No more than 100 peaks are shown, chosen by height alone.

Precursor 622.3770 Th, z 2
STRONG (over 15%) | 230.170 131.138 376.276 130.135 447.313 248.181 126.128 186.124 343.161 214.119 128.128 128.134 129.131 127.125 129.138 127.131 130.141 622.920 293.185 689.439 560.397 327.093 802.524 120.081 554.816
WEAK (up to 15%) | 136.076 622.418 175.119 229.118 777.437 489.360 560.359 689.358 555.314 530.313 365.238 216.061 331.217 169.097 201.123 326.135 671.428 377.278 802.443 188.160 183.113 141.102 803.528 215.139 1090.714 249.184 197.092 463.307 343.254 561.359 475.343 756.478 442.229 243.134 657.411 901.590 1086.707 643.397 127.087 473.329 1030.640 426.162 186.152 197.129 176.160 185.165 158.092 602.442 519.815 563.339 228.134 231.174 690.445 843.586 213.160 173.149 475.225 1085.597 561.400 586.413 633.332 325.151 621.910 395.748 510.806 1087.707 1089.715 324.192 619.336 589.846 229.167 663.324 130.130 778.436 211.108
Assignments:
y1 +K[TMT6plex]: 376.276
y2 +A: 447.313
y3 +L: 560.397
y4 +E: 689.439
y5 +I: 802.524
y6 +V: 901.590
y7 +E: 1030.640
b2 +NV: 214.119
b3 +E: 343.161
b4 +V: 442.229
y4-H2O: 671.428
b2-NH3: 197.092
b3-H2O: 325.151
b3-NH3: 326.135
a2: 186.124
cleaved tag: 230.170
reporter: 126.128
reporter: 127.125
reporter: 127.131
reporter: 128.128
reporter: 128.134
reporter: 129.131
reporter: 129.138
reporter: 130.130
reporter: 130.135
reporter: 130.141
reporter: 131.138
cleaved tag M+1: 231.174
y1 M+1: 377.278
y3 M+1: 561.400
y4 M+1: 690.445
y5 M+1: 803.528
Possible peptides:
* NVEVIELAK[TMT6plex] (confident)
Mods: a TMT 6/10/11-plex tag on K9; Molecular formula: C53[13C]4H99N12[15N]O17; Precursor error: +0.6 ppm; Protein: AP-3 complex subunit beta-1 (AP3B1, O00203); Residues: 650-658; Organism: Homo sapiens; Stretches of unproven order: N1-V2

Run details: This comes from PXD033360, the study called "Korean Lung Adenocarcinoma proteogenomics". This one is from Homo sapiens. The enzyme used for digestion was trypsin. The spectra come from Q Exactive, and fragmentation was by HCD.